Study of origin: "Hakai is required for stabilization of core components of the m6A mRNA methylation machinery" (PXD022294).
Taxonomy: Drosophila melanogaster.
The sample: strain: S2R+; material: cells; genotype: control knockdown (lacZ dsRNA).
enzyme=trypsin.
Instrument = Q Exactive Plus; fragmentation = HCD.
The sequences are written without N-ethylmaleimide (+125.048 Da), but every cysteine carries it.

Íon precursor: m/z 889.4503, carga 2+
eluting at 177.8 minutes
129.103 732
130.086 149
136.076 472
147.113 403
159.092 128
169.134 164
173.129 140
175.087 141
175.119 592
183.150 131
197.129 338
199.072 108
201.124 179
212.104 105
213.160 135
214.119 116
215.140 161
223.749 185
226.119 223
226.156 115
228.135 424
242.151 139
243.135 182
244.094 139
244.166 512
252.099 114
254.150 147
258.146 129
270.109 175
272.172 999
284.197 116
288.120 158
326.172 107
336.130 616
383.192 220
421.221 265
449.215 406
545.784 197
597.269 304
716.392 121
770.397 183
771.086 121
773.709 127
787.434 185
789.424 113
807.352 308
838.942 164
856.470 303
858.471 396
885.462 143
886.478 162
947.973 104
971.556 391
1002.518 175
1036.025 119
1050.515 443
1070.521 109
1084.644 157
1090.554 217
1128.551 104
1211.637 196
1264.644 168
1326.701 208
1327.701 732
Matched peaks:
| m/z | ion |
|---|---|
| 147.113 | y1 +K |
| 716.392 | y6 |
| 787.434 | y7 +A |
| 858.471 | y8 +A |
| 971.556 | y9 +I |
| 1084.644 | y10 +L |
| 288.120 | b3 +[Acetyl]-SSA |
| 807.352 | b7 |
| 129.103 | y1-H2O |
| 130.086 | y1-NH3 |
| 770.397 | y7-NH3 |
| 421.221 | y8-NH3++ |
| 199.072 | b2-H2O |
| 270.109 | b3-H2O |
| 136.076 | imm Y |
Call: [Acetyl]-SSAYDQLIAAEQQAIK
How sure: fairly high
Competing matches: none
Calculated monoisotopic mass: 1776.8894 Da
Precursor error: -1.9 ppm
Bonds covered: 7 of 15
Source protein: Staphylococcal nuclease domain-containing protein 1 (Tudor-SN, Q9W0S7)
Location: 482-497
Precursor neutral mass: 1776.886 Da